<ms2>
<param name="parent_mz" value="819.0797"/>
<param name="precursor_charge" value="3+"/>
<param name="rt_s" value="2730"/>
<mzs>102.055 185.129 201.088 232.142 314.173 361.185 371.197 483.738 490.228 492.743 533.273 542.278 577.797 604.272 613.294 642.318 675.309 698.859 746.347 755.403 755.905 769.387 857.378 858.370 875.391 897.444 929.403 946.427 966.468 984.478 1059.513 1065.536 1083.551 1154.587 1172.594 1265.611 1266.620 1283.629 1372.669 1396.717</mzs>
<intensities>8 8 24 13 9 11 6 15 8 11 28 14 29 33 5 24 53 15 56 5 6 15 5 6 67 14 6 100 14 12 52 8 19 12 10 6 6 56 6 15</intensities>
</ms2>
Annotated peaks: 102.055 [Imm-E], 185.129 [b2], 201.088 [AE internal], 232.142 [y2], 314.173 [AEI internal], 361.185 [y3], 371.197 [b4], 490.228 [y4], 577.797 [y11-H2O++], 604.272 [y5], 613.294 [b7], 642.318 [y12-H2O++], 675.309 [y6], 746.347 [y7], 769.387 [b9], 857.378 [y8-H2O], 858.370 [y8-NH3], 875.391 [y8], 897.444 [b10], 929.403 [y9-NH3], 946.427 [y9], 966.468 [b11-H2O], 984.478 [b11], 1059.513 [y10], 1065.536 [b12-H2O], 1083.551 [b12], 1154.587 [b13], 1172.594 [y11], 1265.611 [b14-H2O], 1266.620 [b14-H2O isotope], 1283.629 [b14], 1372.669 [y13], 1396.717 [b15]
Best match: LAGEGGQGVQSVAEILAEAANEEGR (50%) or LAGEGGQGVQSVAEIIAEAANEEGR (50%)
Neutral mass: 2454.217 Da

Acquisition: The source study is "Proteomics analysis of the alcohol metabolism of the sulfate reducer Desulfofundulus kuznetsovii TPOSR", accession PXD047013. Sample source (organism): Desulfofundulus sp. TPOSR. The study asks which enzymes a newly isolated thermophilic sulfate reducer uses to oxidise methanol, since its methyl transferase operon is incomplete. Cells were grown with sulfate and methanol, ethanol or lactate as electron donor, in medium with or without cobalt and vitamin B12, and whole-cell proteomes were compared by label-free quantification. Experimental condition: strain: TPOSR (DSM 110707); genome: GCF_011393055.1; material: cells; treatment: methanol (20 mM) as electron donor; time: mid-exponential phase. The proteins were cleaved with trypsin. Acquisition details: instrument Orbitrap Exploris 480, fragmentation HCD.